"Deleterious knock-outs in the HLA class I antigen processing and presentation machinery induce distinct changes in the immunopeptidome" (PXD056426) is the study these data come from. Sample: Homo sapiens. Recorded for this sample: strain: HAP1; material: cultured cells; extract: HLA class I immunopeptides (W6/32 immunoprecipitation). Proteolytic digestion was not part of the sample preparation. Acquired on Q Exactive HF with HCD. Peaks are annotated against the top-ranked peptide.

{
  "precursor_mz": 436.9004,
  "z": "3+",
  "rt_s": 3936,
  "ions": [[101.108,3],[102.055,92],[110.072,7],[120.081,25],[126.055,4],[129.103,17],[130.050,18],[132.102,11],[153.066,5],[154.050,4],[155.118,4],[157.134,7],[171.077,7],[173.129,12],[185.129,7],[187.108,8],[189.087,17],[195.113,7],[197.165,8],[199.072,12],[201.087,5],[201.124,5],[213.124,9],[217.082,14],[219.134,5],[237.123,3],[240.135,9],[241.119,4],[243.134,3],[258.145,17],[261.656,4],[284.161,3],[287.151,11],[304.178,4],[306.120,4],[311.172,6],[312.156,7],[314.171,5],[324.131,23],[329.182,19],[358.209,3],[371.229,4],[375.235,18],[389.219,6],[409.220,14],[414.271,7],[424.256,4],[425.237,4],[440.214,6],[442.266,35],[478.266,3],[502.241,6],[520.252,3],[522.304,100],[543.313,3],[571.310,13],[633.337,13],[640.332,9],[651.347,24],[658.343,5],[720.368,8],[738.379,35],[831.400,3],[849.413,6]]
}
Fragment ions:
| m/z | ion |
|---|---|
| 101.108 | a1 |
| 102.055 | E immonium |
| 120.081 | F immonium |
| 132.102 | y1 |
| 157.134 | AL-CO internal |
| 185.129 | AL internal |
| 189.087 | ES-CO internal |
| 199.072 | ES-H2O internal |
| 201.087 | EA internal |
| 201.124 | y2-H2O |
| 213.124 | b4-NH3++ |
| 217.082 | ES internal |
| 219.134 | y2 |
| 240.135 | b2-H2O |
| 241.119 | b2-NH3 |
| 243.134 | LE internal |
| 258.145 | b2 |
| 261.656 | y4++ |
| 304.178 | FR internal |
| 311.172 | b3-H2O |
| 312.156 | b3-NH3 |
| 314.171 | EAL internal |
| 329.182 | b3 |
| 358.209 | y3-NH3 |
| 375.235 | y3 |
| 414.271 | a4 |
| 424.256 | b4-H2O |
| 425.237 | b4-NH3 |
| 442.266 | b4 |
| 520.252 | SEFR internal |
| 522.304 | y4 |
| 543.313 | a5 |
| 571.310 | b5 |
| 633.337 | y5-H2O |
| 640.332 | b6-H2O |
| 651.347 | y5 |
| 658.343 | b6 |
| 720.368 | y6-H2O |
| 738.379 | y6 |
| 849.413 | y7-H2O |
ID: KEALESEFRSL [0.99]
Mods: none; Calculated monoisotopic mass: 1307.6721 Da; Share of listed intensity explained: 75%; Protein: Exocyst complex component 7 (EXOC7, Q9UPT5); Position in protein: 147-157; Order taken from the database: K1-E2